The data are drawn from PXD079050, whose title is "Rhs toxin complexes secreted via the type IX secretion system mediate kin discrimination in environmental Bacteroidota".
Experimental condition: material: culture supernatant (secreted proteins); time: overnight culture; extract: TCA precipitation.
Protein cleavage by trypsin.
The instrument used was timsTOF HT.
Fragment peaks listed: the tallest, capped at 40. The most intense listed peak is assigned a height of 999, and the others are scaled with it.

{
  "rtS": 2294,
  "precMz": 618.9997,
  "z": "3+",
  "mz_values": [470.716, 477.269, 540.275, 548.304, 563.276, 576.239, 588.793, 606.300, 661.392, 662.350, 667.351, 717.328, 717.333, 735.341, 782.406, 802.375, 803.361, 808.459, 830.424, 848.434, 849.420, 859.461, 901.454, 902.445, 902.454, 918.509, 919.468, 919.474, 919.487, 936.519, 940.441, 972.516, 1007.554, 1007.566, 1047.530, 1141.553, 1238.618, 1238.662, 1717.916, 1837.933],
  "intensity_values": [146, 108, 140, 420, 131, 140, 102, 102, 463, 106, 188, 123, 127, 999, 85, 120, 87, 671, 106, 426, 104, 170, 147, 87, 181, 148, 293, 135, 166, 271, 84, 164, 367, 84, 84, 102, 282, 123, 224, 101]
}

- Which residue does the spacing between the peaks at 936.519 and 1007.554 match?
  A gap of 71.035 fits alanine (A), residue mass 71.037.

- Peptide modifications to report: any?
  No.

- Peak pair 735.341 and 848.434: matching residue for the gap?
  Measured gap 113.093 versus residue mass 113.084: a match to leucine or isoleucine (L/I).

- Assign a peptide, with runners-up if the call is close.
  HPLTDNGLAQFIADSKK
P(correct): 99%

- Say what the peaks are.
  477.27 = y4; 548.30 = y5; 661.39 = y6; 808.46 = y7; 936.52 = y8; 1007.55 = y9; 1717.92 = y16; 859.46 = y16^2+; 735.34 = b7; 848.43 = b8; 919.47 = b9; 1047.53 = b10; 918.51 = y8-H2O; 919.49 = y8-NH3; 717.33 = b7-H2O; 830.42 = b8-H2O; 901.45 = b9-H2O; 902.45 = b9-NH3; 588.79 = b11-H2O^2+

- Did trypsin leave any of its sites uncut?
  The chain stayed uncut after K16, which makes 1.

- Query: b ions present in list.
  b7, b8, b9 and b10.